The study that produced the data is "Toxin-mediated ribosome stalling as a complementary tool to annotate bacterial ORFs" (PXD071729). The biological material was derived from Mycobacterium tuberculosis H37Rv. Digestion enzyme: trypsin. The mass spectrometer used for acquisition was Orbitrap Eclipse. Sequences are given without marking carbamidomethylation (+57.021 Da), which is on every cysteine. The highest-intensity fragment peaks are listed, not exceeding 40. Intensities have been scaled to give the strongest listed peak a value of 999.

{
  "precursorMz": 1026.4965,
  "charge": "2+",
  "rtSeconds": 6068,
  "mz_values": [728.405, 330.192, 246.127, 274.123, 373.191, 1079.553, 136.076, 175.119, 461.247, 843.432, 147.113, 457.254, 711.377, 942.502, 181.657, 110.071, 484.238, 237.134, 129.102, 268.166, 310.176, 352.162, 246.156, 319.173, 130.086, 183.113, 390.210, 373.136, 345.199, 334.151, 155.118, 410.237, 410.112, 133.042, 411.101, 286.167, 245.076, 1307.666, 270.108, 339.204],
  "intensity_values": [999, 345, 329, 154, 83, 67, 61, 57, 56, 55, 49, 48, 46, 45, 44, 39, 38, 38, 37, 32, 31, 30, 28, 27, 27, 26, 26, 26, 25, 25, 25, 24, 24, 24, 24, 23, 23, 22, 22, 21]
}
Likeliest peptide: CLVEGADEVHVDPGIAASGR
Match confidence: 99%
Molecular formula: C85H138N26O31S
Matched intensity: 73%
Cleavages seen: 11 of 19
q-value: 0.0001
Taxon: Mycobacterium tuberculosis
Neutral mass: 2050.978 Da
Peak identities: 175.119 y1+, 319.173 y3+, 390.210 y4+, 461.247 y5+, 728.405 y8+, 843.432 y9+, 942.502 y10+, 1079.553 y11+, 1307.666 y13+, 274.123 b2+, 373.191 b3+, 711.377 y8-NH3+, 133.042 a1+, 246.127 a2+, 345.199 a3+, 237.134 int. VH, 245.076 int. DE, 268.166 int. PGI, 270.108 int. DPG, 339.204 int. PGIA, 352.162 int. HVD, 373.136 int. EGAD, 410.237 int. PGIAA, 110.071 immonium H